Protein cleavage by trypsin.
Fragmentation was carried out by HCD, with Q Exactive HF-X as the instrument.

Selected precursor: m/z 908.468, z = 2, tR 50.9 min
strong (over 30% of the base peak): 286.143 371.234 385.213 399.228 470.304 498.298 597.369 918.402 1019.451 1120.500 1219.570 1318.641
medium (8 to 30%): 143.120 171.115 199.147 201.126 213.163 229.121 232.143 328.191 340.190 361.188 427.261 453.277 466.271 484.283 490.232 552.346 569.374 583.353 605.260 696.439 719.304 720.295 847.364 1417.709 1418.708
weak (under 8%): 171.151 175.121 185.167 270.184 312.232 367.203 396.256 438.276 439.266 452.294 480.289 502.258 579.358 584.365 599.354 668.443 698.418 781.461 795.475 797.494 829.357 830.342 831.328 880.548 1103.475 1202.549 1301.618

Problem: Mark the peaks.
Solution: 175.121 -> y1, 232.143 -> y2, 361.188 -> y3, 490.232 -> y4, 605.260 -> y5, 719.304 -> y6, 847.364 -> y7, 918.402 -> y8, 1019.451 -> y9, 1120.500 -> y10, 1219.570 -> y11, 1318.641 -> y12, 1417.709 -> y13, 171.115 -> b2, 286.143 -> b3, 399.228 -> b4, 498.298 -> b5, 597.369 -> b6, 696.439 -> b7, 797.494 -> b8, 829.357 -> y7-H2O, 830.342 -> y7-NH3, 1103.475 -> y10-NH3, 1202.549 -> y11-NH3, 1301.618 -> y12-NH3, 480.289 -> b5-H2O, 579.358 -> b6-H2O, 143.120 -> a2, 371.234 -> a4, 470.304 -> a5, 569.374 -> a6, 668.443 -> a7, 171.151 -> internal-VV-CO, 185.167 -> internal-IV-CO, 199.147 -> internal-VV, 201.126 -> internal-VT, 213.163 -> internal-IV, 229.121 -> internal-LD, 312.232 -> internal-IVV, 328.191 -> internal-DIV, 427.261 -> internal-DIVV, 1418.708 -> y13 iso1

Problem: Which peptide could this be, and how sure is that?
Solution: GLDIVVVTTAQNDEEGR (firm)